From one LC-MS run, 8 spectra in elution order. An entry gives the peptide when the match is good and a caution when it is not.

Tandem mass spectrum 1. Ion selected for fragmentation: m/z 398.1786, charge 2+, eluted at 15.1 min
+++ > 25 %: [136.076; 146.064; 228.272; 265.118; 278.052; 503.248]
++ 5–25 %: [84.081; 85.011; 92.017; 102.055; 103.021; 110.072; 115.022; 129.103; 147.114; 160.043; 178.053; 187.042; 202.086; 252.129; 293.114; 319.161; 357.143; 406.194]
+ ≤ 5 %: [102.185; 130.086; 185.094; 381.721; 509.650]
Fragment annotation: y1 +K = 147.114, y3 +GD = 319.161, y4 +S = 406.194, y5 +P = 503.248, y5²⁺ = 252.129, b2 +YE = 293.114, y1-H2O = 129.103, y1-NH3 = 130.086, a2 = 265.118, internal-PSGD = 357.143, K-NH3 immonium = 84.081, E immonium = 102.055, Y immonium = 136.076
Best candidate: YEPSGDK
ID confidence: 0.70
Measured neutral mass: 794.343 Da

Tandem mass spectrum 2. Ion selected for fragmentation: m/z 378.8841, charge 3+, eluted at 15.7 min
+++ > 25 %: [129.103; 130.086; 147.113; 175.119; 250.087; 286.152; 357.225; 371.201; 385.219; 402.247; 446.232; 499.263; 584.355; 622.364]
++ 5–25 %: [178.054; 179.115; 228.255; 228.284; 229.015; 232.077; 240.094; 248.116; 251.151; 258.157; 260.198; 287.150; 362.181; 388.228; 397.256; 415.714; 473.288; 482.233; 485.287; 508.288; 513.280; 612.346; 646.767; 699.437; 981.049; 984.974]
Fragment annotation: y1 +K = 147.113, y2 +L = 260.198, y3 +H = 397.256, y5 +PQ = 622.364, b2 +RE = 286.152, b3 +V = 385.219, b4 +Q = 513.280, y1-H2O = 129.103, y1-NH3 = 130.086, y4-NH3 = 508.288, a2 = 258.157, a3 = 357.225, a4 = 485.287
Best candidate: REVQPQHLK
ID confidence: 0.95
Molecular formula: C49H83N17O14 | Measured neutral mass: 1133.630 Da

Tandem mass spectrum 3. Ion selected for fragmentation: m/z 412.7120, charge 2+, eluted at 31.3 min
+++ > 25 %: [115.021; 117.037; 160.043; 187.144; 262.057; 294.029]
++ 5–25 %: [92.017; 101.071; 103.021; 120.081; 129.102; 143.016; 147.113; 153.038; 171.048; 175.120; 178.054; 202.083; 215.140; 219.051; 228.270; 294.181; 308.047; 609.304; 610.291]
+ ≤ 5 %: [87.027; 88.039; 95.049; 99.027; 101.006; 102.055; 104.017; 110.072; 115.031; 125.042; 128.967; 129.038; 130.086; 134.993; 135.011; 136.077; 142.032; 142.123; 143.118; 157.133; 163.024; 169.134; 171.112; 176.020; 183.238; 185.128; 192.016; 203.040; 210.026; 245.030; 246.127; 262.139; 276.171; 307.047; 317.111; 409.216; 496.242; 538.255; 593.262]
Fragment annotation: y1 +K = 147.113, y2 +F = 294.181, y4 +SD = 496.242, y5 +N = 610.291, b2 +TI = 215.140, y1-H2O = 129.102, y1-NH3 = 130.086, y2-H2O = 276.171, y5-NH3 = 593.262, a2 = 187.144, internal-NSD = 317.111, D immonium = 88.039, F immonium = 120.081
Best candidate: TINSDFK
ID confidence: 0.80
Measured neutral mass: 823.409 Da

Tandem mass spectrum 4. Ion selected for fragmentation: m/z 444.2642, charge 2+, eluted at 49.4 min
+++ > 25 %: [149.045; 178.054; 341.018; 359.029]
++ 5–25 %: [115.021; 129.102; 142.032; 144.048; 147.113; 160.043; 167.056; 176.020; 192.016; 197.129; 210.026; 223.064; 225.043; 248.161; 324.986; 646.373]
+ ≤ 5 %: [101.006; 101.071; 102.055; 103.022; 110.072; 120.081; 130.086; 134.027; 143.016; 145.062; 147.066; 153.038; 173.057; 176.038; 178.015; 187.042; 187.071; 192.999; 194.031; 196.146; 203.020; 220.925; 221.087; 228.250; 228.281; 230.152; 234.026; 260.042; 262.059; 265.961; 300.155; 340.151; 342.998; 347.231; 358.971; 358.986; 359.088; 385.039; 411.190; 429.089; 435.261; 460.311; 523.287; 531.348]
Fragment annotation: y1 +K = 147.113, y2 +T = 248.161, y3 +V = 347.231, y4 +L = 460.311, y5 +A = 531.348, y6 +D = 646.373, y1-H2O = 129.102, y1-NH3 = 130.086, y2-H2O = 230.152, b3-NH3 = 340.151, b4-NH3 = 411.190, b5-H2O = 523.287, a1 = 101.071, p-H2O²⁺ = 435.261
Best candidate: QLDALVTK
ID confidence: 0.90
Molecular formula: C39H70N10O13 | Measured neutral mass: 886.514 Da

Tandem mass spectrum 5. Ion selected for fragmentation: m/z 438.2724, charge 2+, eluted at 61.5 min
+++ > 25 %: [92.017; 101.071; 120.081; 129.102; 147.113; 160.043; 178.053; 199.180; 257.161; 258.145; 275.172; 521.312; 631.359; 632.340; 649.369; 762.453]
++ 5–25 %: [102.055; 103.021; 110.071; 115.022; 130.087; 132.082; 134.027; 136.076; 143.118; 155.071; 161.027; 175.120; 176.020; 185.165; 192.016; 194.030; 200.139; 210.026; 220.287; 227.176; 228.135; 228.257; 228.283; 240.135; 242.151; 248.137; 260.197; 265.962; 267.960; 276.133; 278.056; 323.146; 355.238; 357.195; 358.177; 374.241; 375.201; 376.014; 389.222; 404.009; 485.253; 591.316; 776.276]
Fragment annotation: y1 +K = 147.113, y2 +Q = 275.172, y3 +V = 374.241, y4 +F = 521.312, y5 +Q = 649.369, y6 +I = 762.453, b2 +LI = 227.176, b3 +Q = 355.238, y1-H2O = 129.102, y1-NH3 = 130.087, y2-H2O = 257.161, y2-NH3 = 258.145, y5-NH3 = 632.340, a2 = 199.180, internal-QFV = 375.201, internal-IQF = 389.222, Q immonium = 101.071, F immonium = 120.081
Best candidate: LIQFVQK
ID confidence: 0.85
Could also be: LLQFVQK [0.10]
These differ only by I and L, which have the same mass.
Molecular formula: C42H70N10O10 | Measured neutral mass: 874.530 Da

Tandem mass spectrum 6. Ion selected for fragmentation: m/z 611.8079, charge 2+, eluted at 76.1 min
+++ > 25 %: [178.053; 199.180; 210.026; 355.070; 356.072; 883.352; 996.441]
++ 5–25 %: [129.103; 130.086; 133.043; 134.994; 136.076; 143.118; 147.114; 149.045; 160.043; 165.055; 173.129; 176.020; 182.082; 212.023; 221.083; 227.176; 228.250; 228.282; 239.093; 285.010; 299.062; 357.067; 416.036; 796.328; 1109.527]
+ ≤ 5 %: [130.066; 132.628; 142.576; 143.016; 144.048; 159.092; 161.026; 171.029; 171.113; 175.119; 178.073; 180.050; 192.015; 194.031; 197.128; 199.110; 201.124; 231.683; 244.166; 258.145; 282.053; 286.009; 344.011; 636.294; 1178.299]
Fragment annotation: y1 +R = 175.119, y5 = 636.294, y6 +C[Carbamidomethyl] = 796.328, y7 +S = 883.352, y8 +I = 996.441, y9 +L = 1109.527, b2 +IL = 227.176, a2 = 199.180, C(cam) immonium = 133.043
Best candidate: ILISC[Carbamidomethyl]C[Carbamidomethyl]GPFR
ID confidence: 0.95
Molecular formula: C53H87N15O14S2 | Source protein: Saccharopine dehydrogenase NADP binding domain-containing protein (DBV15_00723, A0A4S2KSQ9) | Measured neutral mass: 1221.601 Da

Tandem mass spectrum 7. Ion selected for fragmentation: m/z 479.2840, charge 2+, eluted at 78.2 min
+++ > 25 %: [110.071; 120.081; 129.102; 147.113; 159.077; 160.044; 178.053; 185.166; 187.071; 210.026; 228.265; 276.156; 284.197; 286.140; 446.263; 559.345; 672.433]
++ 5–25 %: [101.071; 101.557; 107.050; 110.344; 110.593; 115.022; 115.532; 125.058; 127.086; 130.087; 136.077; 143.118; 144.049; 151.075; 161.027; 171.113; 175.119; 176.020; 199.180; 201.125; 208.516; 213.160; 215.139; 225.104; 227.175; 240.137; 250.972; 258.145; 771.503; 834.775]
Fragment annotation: y1 +K = 147.113, y2 +E = 276.156, y4 +GL = 446.263, y5 +L = 559.345, y6 +L = 672.433, y7 +V = 771.503, b2 +DA = 187.071, b3 +V = 286.140, y1-H2O = 129.102, y1-NH3 = 130.087, a2 = 159.077, a3 = 258.145, internal-AV-CO = 143.118, internal-AV = 171.113, internal-VL-CO = 185.166, internal-LL-CO = 199.180, internal-VL = 213.160, internal-LL = 227.175, internal-AVL = 284.197
Best candidate: DAVLLGLEK
ID confidence: 0.98
Molecular formula: C43H76N10O14 | Measured neutral mass: 956.553 Da

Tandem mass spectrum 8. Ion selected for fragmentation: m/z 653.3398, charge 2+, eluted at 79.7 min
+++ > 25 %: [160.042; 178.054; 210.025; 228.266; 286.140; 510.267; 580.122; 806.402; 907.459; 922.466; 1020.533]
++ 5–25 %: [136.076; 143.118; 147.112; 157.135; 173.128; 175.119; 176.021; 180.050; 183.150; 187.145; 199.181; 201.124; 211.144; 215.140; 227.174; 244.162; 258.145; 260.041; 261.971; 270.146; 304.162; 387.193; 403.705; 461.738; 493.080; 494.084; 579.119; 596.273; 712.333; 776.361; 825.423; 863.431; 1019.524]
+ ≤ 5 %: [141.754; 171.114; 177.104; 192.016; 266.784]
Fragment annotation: y1 +R = 175.119, y2 +E = 304.162, y4 +YE = 596.273, y6 +PI = 806.402, y6²⁺ = 403.705, y7 +T = 907.459, y8 +I = 1020.533, b3 +DGI = 286.140, a3 = 258.145, Y immonium = 136.076
Best candidate: DGIITPIYEER
ID confidence: 0.90
Molecular formula: C58H92N14O20 | Measured neutral mass: 1304.665 Da

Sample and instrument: Sample: Temnothorax nylanderi. Digestion enzyme: trypsin. For these measurements the instrument was Q Exactive HF and fragmentation was done by HCD.